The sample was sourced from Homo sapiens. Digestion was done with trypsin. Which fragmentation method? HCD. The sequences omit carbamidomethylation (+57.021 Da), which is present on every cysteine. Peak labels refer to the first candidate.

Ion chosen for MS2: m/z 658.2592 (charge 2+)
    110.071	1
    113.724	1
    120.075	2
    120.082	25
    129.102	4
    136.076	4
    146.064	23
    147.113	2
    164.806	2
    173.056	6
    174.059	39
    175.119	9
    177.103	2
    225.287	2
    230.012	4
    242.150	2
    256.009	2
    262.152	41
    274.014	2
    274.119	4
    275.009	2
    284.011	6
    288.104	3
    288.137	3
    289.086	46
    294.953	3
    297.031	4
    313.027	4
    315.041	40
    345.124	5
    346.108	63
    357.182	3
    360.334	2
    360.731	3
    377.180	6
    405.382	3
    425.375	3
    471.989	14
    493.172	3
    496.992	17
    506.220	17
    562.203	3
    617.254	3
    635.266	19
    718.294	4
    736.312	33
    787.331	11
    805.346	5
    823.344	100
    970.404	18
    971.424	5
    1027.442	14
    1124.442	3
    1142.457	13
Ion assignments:
y1 +R 175.119
y2 +S 262.152
y3 +D 377.180
y4 +E 506.220
y5 +E 635.266
y6 +T 736.312
y7 +S 823.344
y8 +F 970.404
y9 +G 1027.442
y5-18 617.254
y6-18 718.294
y7-18 805.346
y10-17 1124.442
b5-18 562.203
Imm-F 120.082
Putative peptide: [Carbamyl]-MNGFSTEEDSR - highly likely, 90%
PTMs: carbamylation on the N-terminus; Theoretical neutral mass: 1314.5146 Da; Mass error: -8.2 ppm; Backbone bonds with an ion: 9 of 10; Taxon: Homo sapiens; Residues whose order the peaks leave open: M1-N2